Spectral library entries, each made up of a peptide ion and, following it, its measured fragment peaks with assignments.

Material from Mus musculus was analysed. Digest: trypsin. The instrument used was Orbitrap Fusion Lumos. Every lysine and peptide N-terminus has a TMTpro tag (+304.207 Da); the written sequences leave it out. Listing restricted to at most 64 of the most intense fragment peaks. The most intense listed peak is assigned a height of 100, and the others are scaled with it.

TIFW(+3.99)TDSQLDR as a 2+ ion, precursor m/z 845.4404
110.07 ... 11.3
112.09 ... 6.4 imm. R-NH3
115.48 ... 3.6
116.18 ... 4.3
120.08 ... 6.2 imm. F
122.55 ... 3.7
124.70 ... 4.0
150.31 ... 5.2
152.58 ... 4.6
173.15 ... 6.0
175.12 ... 64.6 y1+
175.29 ... 6.0
219.68 ... 6.1
230.17 ... 12.8
233.18 ... 8.2
255.11 ... 6.8
305.21 ... 19.2 cleaved tag
309.06 ... 5.7
321.21 ... 11.6
323.22 ... 6.3
338.15 ... 9.8 int(FW(+3.99))
351.01 ... 5.4
357.18 ... 5.4
358.04 ... 5.9
358.65 ... 5.7
382.20 ... 8.3
388.29 ... 8.4
406.26 ... 20.7 b1+
418.30 ... 15.6
421.10 ... 6.3
451.32 ... 26.9
489.34 ... 6.9
491.35 ... 7.1 a2+
519.35 ... 27.3 b2+
529.25 ... 8.9
579.37 ... 11.0
618.32 ... 100.0 y5+
618.37 ... 6.2
666.41 ... 11.2 b3+
716.44 ... 6.1
733.35 ... 7.7 y6+
834.40 ... 14.3 y7+
856.49 ... 8.1 b4+
857.13 ... 8.3
961.49 ... 14.5
1072.57 ... 13.5 b6+
1133.57 ... 7.1
1159.59 ... 8.3 b7+
1171.53 ... 9.1 y9+
1284.62 ... 16.2 y10+
1293.72 ... 8.1
1360.65 ... 10.3
1514.75 ... 8.8
1528.74 ... 25.9
1529.74 ... 53.2
Conf.: 0.90

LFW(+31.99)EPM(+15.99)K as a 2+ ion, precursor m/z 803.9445
113.24 ... 2.5
173.06 ... 3.3
176.02 ... 3.3
184.17 ... 7.6
196.13 ... 3.8
214.20 ... 7.9
230.17 ... 23.5
232.18 ... 4.0
233.18 ... 9.8
258.26 ... 5.0
276.22 ... 5.1
285.24 ... 4.3
303.26 ... 9.5
305.21 ... 27.5 cleaved tag
348.26 ... 6.8
353.18 ... 5.6
376.29 ... 6.1
388.21 ... 4.1
389.22 ... 8.5
390.30 ... 27.8 a1+
418.30 ... 50.4 b1+
429.69 ... 3.6
451.32 ... 29.4 y1+
493.32 ... 6.5
516.70 ... 4.4
534.36 ... 7.8 y2-CH4SO+
537.37 ... 8.5 a2+
559.39 ... 4.3
565.37 ... 23.6 b2+
582.39 ... 18.3
609.41 ... 8.6
613.41 ... 5.6
631.41 ... 82.9 y3-CH4SO+
695.41 ... 33.1 y3+
705.84 ... 3.9
742.44 ... 7.4
755.44 ... 17.2 a3+
760.45 ... 8.4 y4-CH4SO+
763.43 ... 5.0
771.45 ... 3.8
783.44 ... 31.2 b3+
826.47 ... 5.4
884.48 ... 24.0 a4+
912.48 ... 57.8 b4+
961.50 ... 13.0
978.52 ... 16.1 y5-CH4SO+
1009.52 ... 5.1 b5+
1025.49 ... 4.3 y5-NH3+
1092.56 ... 9.2 b6-CH4SO+
1125.59 ... 18.8 y6-CH4SO+
1153.58 ... 5.1
1159.61 ... 4.2
1190.58 ... 4.5
1238.67 ... 8.5
1310.72 ... 5.3
1313.71 ... 9.6
1370.73 ... 4.7
1381.75 ... 24.8
1431.73 ... 4.4
1445.73 ... 4.4
1446.74 ... 12.1
1449.74 ... 7.1
1451.77 ... 12.7
1542.88 ... 100.0
Conf.: 0.85

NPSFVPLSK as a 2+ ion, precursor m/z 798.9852
110.07 ... 2.1
120.08 ... 2.6 imm. F
171.08 ... 1.8
175.12 ... 4.0
179.17 ... 2.3
185.09 ... 2.2 int(PS)
207.25 ... 1.8
230.17 ... 19.3
232.18 ... 2.7
233.18 ... 7.4
248.19 ... 2.2
267.98 ... 2.0
305.21 ... 16.9 cleaved tag
309.19 ... 2.4
314.15 ... 5.0 int(PSF-H2O)
321.21 ... 5.0
323.22 ... 1.8
332.16 ... 6.7 int(PSF)
342.69 ... 1.9
388.29 ... 5.3
391.26 ... 10.2 a1+
403.23 ... 4.8
419.26 ... 69.7 b1+
431.23 ... 5.0 int(PSFV)
451.32 ... 14.8 y1+
483.91 ... 1.9
491.29 ... 2.5
503.04 ... 2.0
516.31 ... 3.3 b2+
522.36 ... 4.0
538.35 ... 20.8 y2+
574.33 ... 3.3
587.35 ... 3.7
593.37 ... 2.6
603.34 ... 13.7 b3+
615.52 ... 2.1
634.37 ... 2.0
638.33 ... 2.6
651.44 ... 2.7 y3+
665.78 ... 2.0
687.42 ... 3.5
699.45 ... 3.4
722.41 ... 13.0 a4+
730.48 ... 5.0 y4-H2O+
732.40 ... 8.1 b4-H2O+
748.49 ... 100.0 y4+
750.41 ... 35.8 b4+
766.91 ... 3.5
781.46 ... 2.2
821.48 ... 8.2 a5+
845.50 ... 14.2
847.56 ... 11.9 y5+
848.47 ... 2.3
849.48 ... 41.7 b5+
892.46 ... 4.1
994.62 ... 5.3 y6+
1017.57 ... 2.2
1022.59 ... 2.5
1178.71 ... 17.1 y8+
1420.80 ... 3.6
1435.82 ... 8.0
1436.83 ... 18.6
1439.84 ... 7.0
1579.95 ... 3.2
Conf.: 0.99

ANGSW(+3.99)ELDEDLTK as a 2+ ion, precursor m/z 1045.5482
138.05 ... 13.4
175.12 ... 19.1
179.17 ... 9.5
230.17 ... 88.1
232.18 ... 13.7
233.18 ... 32.9
305.21 ... 88.1 cleaved tag
319.19 ... 24.8
348.26 ... 29.0 a1+
376.25 ... 67.1 b1+
388.29 ... 26.6
393.28 ... 10.5
418.30 ... 51.9
426.24 ... 10.1
451.32 ... 100.0 y1+
462.30 ... 13.3 a2+
465.30 ... 10.6
490.29 ... 50.6 b2+
547.32 ... 19.6 b3+
552.37 ... 57.9 y2+
581.36 ... 18.9
595.34 ... 20.9
604.02 ... 9.8
627.33 ... 15.6
628.36 ... 20.7
634.34 ... 12.3 b4+
665.45 ... 62.0 y3+
728.47 ... 14.2
780.48 ... 22.9 y4+
796.43 ... 19.7 a5+
824.42 ... 19.7 b5+
892.51 ... 11.3
907.46 ... 17.3
909.52 ... 31.5 y5+
926.48 ... 11.8
953.47 ... 30.4 b6+
982.49 ... 21.1
1024.54 ... 17.7 y6+
1027.64 ... 10.3
1039.56 ... 16.6
1066.55 ... 16.8 b7+
1138.64 ... 14.8
1181.58 ... 51.9 b8+
1189.66 ... 46.4
1253.66 ... 21.1
1267.68 ... 12.1
1311.62 ... 22.5
1329.18 ... 9.7
1389.71 ... 13.5
1408.63 ... 12.0 b10-NH3+
1425.65 ... 24.2 b10+
1426.65 ... 68.7
1539.72 ... 11.4
1639.76 ... 9.9
1786.86 ... 13.8
1859.93 ... 10.2
1861.91 ... 12.4
1862.95 ... 9.6
1912.93 ... 12.2
1917.97 ... 15.5
1929.94 ... 30.6
1932.98 ... 11.3
1933.97 ... 29.9
2073.08 ... 21.7
Conf.: 0.90